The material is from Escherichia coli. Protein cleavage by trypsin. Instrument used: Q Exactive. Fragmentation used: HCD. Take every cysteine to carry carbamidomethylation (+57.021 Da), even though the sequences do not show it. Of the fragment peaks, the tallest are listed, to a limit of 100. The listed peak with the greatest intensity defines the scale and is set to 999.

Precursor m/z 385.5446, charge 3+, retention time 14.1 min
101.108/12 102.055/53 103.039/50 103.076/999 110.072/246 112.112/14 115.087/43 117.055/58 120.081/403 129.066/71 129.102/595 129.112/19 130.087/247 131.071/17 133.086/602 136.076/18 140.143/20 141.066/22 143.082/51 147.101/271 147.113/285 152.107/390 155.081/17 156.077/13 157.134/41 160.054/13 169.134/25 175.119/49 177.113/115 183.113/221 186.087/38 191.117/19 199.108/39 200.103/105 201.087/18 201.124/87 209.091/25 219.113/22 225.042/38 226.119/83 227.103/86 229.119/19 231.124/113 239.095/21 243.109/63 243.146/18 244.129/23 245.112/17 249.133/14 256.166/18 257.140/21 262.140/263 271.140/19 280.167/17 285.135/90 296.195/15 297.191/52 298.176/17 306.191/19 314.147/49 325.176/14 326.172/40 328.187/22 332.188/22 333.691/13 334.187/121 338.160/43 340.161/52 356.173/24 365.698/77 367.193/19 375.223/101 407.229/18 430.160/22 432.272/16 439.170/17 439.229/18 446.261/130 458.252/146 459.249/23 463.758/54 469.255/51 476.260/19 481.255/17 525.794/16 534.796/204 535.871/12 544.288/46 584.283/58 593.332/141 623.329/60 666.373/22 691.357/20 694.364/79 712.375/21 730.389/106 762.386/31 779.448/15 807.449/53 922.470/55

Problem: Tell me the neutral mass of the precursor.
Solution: Evaluating 3 × (m/z − 1.00728) gives 1153.612 Da.

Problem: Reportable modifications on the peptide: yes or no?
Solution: Yes. Modification(s): crotonylation on K3.

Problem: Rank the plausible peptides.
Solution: EVK[+68.0262]HFALDK
Confidence in the match: 99%
Runners-up: none

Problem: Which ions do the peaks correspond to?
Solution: 147.113 (y_1), 262.140 (y_2), 375.223 (y_3), 446.261 (y_4), 593.332 (y_5), 730.389 (y_6), 365.698 (y_6++), 463.758 (y_7++), 229.119 (b_2), 129.102 (y_1-H2O), 130.087 (y_1-NH3), 244.129 (y_2-H2O), 245.112 (y_2-NH3), 712.375 (y_6-H2O), 407.229 (b_3-H2O), 544.288 (b_4-H2O), 691.357 (b_5-H2O), 102.055 (a_1), 201.124 (a_2), 356.173 (internal-HFA), 469.255 (internal-HFAL), 481.255 (internal-K[+68.0262]HF), 101.108 (immonium K), 110.072 (immonium H), 120.081 (immonium F)